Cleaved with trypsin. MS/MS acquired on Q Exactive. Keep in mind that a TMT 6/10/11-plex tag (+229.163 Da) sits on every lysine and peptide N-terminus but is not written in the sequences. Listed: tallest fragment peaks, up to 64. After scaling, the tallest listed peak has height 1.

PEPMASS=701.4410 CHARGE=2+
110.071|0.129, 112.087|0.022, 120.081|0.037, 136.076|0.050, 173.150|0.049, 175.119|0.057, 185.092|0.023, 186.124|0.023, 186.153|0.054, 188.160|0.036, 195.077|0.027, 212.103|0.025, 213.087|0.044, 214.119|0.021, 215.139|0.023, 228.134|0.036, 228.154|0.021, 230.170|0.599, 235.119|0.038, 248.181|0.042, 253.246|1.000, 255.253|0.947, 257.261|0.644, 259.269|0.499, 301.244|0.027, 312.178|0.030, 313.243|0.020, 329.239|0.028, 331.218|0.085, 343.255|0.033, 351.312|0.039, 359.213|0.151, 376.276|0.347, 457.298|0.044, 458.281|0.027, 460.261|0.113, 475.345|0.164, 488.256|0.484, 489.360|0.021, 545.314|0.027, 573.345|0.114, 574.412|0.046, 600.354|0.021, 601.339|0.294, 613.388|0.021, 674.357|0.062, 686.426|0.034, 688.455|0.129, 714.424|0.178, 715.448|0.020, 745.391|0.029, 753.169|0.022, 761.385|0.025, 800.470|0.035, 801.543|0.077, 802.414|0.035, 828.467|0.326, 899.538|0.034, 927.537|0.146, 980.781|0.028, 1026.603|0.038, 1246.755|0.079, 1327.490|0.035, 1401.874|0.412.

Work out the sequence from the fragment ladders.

The precursor is at m/z 701.4410, its charge is 2+, and its neutral mass is 1400.867 Da.

Reading the y ions from the C-terminus, with water plus a proton (19.018) as the start:
y1 376.276: +357.258 = K(+229.16)
y2 475.345: +99.069 = V
y3 574.412: +99.067 = V
y4 688.455: +114.043 = N
y5 801.543: +113.088 = L/I
The whole peptide (MH+) lies 600.33 above the last y ion, matching an open gap

The b series goes from the N-terminus, and its starting value is a proton (1.007):
b1 359.213: +358.206 = E with the terminal +229.16
b2 488.256: +129.043 = E
b3 601.339: +113.083 = L/I
b4 714.424: +113.085 = L/I
b5 828.467: +114.043 = N
b6 927.537: +99.070 = V
b7 1026.603: +99.066 = V
From the final b ion to the full peptide (MH+, water subtracted): 357.26 = K(+229.16)

With a calculated mass of 1400.864 Da, EEIINVVK is the matched peptide. Telling L from I takes more than these masses.

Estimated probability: 0.99
What each peak is:
- 376.276: y1
- 475.345: y2
- 574.412: y3
- 688.455: y4
- 801.543: y5
- 359.213: b1
- 488.256: b2
- 601.339: b3
- 714.424: b4
- 828.467: b5
- 927.537: b6
- 1026.603: b7
- 331.218: a1
- 460.261: a2
- 573.345: a3
- 686.426: a4
- 800.470: a5
- 899.538: a6
- 1401.874: precursor
- 230.170: whole tag